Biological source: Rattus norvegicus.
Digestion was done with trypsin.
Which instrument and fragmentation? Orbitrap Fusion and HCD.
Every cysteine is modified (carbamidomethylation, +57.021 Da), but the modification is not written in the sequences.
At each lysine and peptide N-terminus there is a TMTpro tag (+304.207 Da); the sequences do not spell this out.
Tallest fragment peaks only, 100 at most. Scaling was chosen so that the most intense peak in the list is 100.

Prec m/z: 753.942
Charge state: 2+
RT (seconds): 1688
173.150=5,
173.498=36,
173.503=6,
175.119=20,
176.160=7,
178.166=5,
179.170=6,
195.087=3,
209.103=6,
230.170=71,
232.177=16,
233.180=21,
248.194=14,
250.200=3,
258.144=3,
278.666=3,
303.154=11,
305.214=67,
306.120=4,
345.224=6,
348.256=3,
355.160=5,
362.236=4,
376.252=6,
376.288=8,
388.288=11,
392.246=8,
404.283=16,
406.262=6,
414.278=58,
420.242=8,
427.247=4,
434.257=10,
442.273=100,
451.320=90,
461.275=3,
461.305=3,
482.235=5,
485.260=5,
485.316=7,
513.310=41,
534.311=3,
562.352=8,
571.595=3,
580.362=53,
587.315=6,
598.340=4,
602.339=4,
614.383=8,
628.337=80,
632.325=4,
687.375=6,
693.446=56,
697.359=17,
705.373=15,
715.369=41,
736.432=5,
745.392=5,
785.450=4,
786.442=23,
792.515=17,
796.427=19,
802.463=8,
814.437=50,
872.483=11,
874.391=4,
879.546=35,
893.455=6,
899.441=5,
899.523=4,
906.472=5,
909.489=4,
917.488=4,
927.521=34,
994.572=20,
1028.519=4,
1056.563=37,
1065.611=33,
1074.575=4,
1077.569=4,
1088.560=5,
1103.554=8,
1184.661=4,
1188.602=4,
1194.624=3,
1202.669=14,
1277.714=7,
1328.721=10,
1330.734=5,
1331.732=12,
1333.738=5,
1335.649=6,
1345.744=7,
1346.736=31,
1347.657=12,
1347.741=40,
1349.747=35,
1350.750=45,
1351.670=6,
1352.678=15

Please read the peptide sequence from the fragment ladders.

With m/z 753.942 and charge 2+, the precursor has a neutral mass of 1505.869 Da.

Take water plus a proton (19.018) as the start and read the y series from the C-terminus:
y1 451.320: +432.302 = K(+304.21)
y2 580.362: +129.042 = E
y3 693.446: +113.084 = L/I
y4 792.515: +99.069 = V
y5 879.546: +87.031 = S
y6 994.572: +115.026 = D
y7 1065.611: +71.039 = A
Beyond the last y ion, up to the whole peptide (MH+): 441.27 = H with the terminal +304.21

b series, read from the N-terminus, starting from a proton (1.007):
b1 442.273: +441.266 = H with the terminal +304.21
b2 513.310: +71.037 = A
b3 628.337: +115.027 = D
b4 715.369: +87.032 = S
b5 814.437: +99.068 = V
b6 927.521: +113.084 = L/I
b7 1056.563: +129.042 = E
End of the b ladder to MH+ - H2O: 432.30 = K(+304.21)

Matched peptide: HADSVLEK. Calculated mass: 1505.870 Da. The steps do not tell L from I, so the letters chosen there are not shown by the ladders.

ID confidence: confident
Peak identities: {"whole tag": 305.214, "a1": 414.278, "b1": 442.273, "y1": 451.320, "a2": 485.316, "b2": 513.310, "y2-18": 562.352, "y2": 580.362, "b3": 628.337, "a4": 687.375, "y3": 693.446, "b4-18": 697.359, "b4": 715.369, "a5": 786.442, "y4": 792.515, "b5-18": 796.427, "b5": 814.437, "y5": 879.546, "a6": 899.523, "b6": 927.521, "y6": 994.572, "b7": 1056.563, "y7": 1065.611}